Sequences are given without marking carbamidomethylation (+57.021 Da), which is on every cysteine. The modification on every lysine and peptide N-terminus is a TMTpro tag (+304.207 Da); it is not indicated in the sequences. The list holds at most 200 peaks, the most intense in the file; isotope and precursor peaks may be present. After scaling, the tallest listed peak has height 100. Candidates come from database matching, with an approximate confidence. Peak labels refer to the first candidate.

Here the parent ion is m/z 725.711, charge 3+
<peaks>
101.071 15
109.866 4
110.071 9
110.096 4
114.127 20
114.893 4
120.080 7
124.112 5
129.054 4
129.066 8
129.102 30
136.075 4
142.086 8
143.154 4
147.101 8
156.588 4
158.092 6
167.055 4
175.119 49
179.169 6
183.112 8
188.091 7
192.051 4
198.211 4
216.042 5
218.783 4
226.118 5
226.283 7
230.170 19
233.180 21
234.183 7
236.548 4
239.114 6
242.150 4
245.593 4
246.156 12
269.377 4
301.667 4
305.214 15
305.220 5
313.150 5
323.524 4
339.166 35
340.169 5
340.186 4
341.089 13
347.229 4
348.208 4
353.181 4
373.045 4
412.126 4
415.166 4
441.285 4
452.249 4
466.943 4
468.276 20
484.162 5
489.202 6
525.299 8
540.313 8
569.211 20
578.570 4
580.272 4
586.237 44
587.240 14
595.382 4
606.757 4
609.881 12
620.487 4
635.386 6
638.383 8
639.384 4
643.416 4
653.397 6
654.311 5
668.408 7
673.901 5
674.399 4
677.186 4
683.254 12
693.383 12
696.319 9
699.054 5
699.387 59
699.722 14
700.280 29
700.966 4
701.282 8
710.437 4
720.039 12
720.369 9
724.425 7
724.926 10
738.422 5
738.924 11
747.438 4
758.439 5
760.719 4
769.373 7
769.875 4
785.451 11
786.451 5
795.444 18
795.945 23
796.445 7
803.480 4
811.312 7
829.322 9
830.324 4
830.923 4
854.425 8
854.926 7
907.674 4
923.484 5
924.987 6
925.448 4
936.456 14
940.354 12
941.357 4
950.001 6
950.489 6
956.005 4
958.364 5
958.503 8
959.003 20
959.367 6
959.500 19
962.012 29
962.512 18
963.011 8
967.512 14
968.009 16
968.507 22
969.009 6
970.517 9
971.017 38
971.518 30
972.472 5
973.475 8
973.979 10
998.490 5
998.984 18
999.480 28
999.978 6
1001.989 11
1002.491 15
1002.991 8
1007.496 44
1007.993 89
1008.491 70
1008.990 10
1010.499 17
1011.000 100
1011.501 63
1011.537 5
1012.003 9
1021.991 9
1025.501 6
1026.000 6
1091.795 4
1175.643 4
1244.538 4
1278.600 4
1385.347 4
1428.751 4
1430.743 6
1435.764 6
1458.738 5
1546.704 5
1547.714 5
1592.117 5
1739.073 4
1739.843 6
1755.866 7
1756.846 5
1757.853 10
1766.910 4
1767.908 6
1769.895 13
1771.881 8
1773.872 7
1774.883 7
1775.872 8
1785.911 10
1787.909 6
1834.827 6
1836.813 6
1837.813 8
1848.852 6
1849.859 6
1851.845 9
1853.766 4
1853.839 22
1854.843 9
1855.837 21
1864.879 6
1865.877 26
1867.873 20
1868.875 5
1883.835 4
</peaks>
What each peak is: 120.080 imm F; 136.075 imm Y; 158.092 y1-NH3; 175.119 y1; 216.042 imm Y(ph); 246.156 y2; 305.214 cleaved tag; 412.126 int. PY(+79.97)A; 415.166 y6²⁺; 468.276 b1; 525.299 b2; 569.211 y4-NH3; 586.237 y4; 587.240 y4 isotope; 638.383 b3; 639.384 b3 isotope; 673.901 b6²⁺; 674.399 b6²⁺ isotope; 683.254 y5-NH3; 700.280 y5; 701.282 y5 isotope; 720.039 p-NH3³⁺; 720.369 p-NH3³⁺ isotope; 738.422 b7²⁺; 769.373 y9²⁺; 769.875 y9²⁺ isotope; 785.451 b4; 786.451 b4 isotope; 795.444 b8²⁺; 795.945 b8²⁺ isotope; 796.445 b8²⁺ 2nd isotope; 811.312 y6-H2O; 829.322 y6; 830.324 y6 isotope; 854.425 y11²⁺; 854.926 y11²⁺ isotope; 940.354 y7-H2O; 941.357 y7-H2O isotope; 958.364 y7; 959.367 y7 isotope
Suggested sequence: YGLFKEENPY(+79.97)AR - firm
Share of listed intensity explained: 20%
Bonds covered: 10 of 11
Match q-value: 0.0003
Source protein: Pituitary tumor-transforming gene 1 protein-interacting protein (PTTG1IP, P53801)
Location: 165-176
Taxon: Homo sapiens
Observed mass: 2174.111 Da

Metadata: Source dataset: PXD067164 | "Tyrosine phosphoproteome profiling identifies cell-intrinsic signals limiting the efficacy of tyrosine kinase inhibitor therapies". Origin (species): Homo sapiens. The sample: material: cultured cancer cells; medium: RPMI-1640 with 10% FBS; extract: phosphotyrosine peptide immunoprecipitation then Fe-NTA enrichment. Protease used: trypsin. These are HCD spectra acquired on Orbitrap Exploris 480.